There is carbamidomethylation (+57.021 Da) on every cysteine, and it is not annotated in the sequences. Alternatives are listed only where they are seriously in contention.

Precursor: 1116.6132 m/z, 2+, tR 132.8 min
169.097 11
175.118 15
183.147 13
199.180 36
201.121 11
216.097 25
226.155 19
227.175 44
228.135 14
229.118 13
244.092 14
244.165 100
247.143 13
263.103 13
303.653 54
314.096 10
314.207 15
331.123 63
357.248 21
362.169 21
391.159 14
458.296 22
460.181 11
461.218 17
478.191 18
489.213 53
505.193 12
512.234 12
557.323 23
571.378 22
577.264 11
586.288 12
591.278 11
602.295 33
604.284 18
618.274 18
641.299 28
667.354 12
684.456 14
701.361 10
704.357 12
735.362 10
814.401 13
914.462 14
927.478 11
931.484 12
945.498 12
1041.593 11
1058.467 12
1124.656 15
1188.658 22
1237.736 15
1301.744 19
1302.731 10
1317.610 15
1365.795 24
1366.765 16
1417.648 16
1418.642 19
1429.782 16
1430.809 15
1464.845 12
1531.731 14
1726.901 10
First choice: LLSQDFVQIM[Oxidation]EDIILTLPK
Certainty: 99%
Chemical formula: C102H170N22O31S
Calculated monoisotopic mass: 2231.2123 Da
Error: -0.2 ppm
Protein match: Probable ATP-dependent RNA helicase DDX6 (DDX6, P26196)
Taxon: Homo sapiens
Measured neutral mass: 2231.212 Da
Residues whose order the peaks leave open: Q4-F6, M10-I13, P18-K19
Assigned peaks:
169.097 11 unknown
175.118 15 unknown
183.147 13 unknown
199.180 36 a2
201.121 11 unknown
216.097 25 unknown
226.155 19 y2-H2O
227.175 44 b2
228.135 14 unknown
229.118 13 unknown
244.092 14 unknown
244.165 100 y2
247.143 13 unknown
263.103 13 unknown
303.653 54 unknown
314.096 10 unknown
314.207 15 b3
331.123 63 SQD internal
357.248 21 y3
362.169 21 DFV internal
391.159 14 QDF internal
458.296 22 y4
460.181 11 unknown
461.218 17 unknown
478.191 18 SQDF internal
489.213 53 unknown
505.193 12 IM[Oxidation]ED internal
512.234 12 unknown
557.323 23 unknown
571.378 22 y5
577.264 11 unknown
586.288 12 unknown
591.278 11 unknown
602.295 33 unknown
604.284 18 unknown
618.274 18 unknown
641.299 28 unknown
667.354 12 unknown
684.456 14 y6
701.361 10 unknown
704.357 12 b6
735.362 10 unknown
814.401 13 unknown
914.462 14 b8-NH3
927.478 11 unknown
931.484 12 b8
945.498 12 unknown
1041.593 11 unknown
1058.467 12 unknown
1124.656 15 y10-CH4SO
1188.658 22 y10
1237.736 15 y11-CH4SO
1301.744 19 y11
1302.731 10 unknown
1317.610 15 unknown
1365.795 24 y12-CH4SO
1366.765 16 unknown
1417.648 16 b12-H2O
1418.642 19 b12-NH3
1429.782 16 y12
1430.809 15 unknown
1464.845 12 unknown
1531.731 14 b13-NH3
1726.901 10 unknown

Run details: The study's record names Caenorhabditis elegans and Homo sapiens. The protease used was trypsin. Fragmentation: HCD; instrument: Q Exactive HF.